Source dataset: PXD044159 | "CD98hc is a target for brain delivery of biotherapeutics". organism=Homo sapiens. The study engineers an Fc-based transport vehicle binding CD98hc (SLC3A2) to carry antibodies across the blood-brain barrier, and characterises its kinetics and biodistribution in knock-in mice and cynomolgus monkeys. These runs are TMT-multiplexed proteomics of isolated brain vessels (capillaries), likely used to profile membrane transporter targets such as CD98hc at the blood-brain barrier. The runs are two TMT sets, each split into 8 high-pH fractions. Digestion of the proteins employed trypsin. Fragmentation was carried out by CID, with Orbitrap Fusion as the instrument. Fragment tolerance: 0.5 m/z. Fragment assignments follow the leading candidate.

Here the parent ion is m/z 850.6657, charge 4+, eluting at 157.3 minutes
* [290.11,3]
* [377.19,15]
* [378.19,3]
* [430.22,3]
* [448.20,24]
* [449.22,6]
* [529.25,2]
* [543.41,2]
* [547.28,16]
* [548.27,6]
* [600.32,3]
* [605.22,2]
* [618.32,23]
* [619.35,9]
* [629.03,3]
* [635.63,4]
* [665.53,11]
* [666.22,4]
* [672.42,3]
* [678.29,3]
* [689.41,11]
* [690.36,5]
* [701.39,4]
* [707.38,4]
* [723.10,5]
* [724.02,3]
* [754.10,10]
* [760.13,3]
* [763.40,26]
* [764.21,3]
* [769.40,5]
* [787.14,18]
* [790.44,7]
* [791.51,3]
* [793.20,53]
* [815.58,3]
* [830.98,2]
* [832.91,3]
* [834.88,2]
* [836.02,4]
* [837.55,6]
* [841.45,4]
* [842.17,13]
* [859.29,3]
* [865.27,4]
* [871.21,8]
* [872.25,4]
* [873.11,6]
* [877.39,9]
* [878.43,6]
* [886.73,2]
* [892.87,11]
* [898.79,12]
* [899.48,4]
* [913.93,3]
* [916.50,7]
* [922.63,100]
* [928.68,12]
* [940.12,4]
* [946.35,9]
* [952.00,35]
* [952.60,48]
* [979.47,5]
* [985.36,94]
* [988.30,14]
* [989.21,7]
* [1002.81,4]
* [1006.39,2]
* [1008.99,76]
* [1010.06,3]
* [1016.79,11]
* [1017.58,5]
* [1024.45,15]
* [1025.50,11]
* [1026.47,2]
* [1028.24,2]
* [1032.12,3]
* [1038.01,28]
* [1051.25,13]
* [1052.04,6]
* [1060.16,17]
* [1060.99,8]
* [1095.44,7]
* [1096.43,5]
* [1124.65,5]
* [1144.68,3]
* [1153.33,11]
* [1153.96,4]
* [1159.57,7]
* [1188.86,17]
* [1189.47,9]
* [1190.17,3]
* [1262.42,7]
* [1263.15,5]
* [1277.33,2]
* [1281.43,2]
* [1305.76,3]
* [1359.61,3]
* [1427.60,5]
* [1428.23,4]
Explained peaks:
290.11 y2 +DR
377.19 y3 +S
448.20 y4 +A
547.28 y5 +V
618.32 y6 +A
689.41 y7 +A
790.44 y8 +T
877.39 y9 +S
1024.45 y10 +F
665.53 b9++
787.14 b11++ +DQ
952.60 b14++ +GNC[Carbamidomethyl]
988.30 b15++ +A
1016.79 b16++ +G
1060.16 b17++ +S
1153.33 b18++ +W
1188.86 b19++ +A
1305.76 b21++ +FS
430.22 y4-H2O
529.25 y5-H2O
600.32 y6-H2O
1051.25 b17-H2O++
378.19 y3 isotope
449.22 y4 isotope
619.35 y6 isotope
690.36 y7 isotope
791.51 y8 isotope
878.43 y9 isotope
1025.50 y10 isotope
Candidate sequences:
* [TMT6plex]-WPNLIHEPLDQGNC[Carbamidomethyl]AGSWAFSTAAVASDR (0.99)
Mods: a TMT 6/10/11-plex tag on the N-terminus and carbamidomethylation on C14; Theoretical neutral mass: 3398.6305 Da; Explained intensity: 32%; Bond coverage: 16 of 28; Residues whose order the peaks leave open: W1-L9, D10-Q11, G12-C14, D28-R29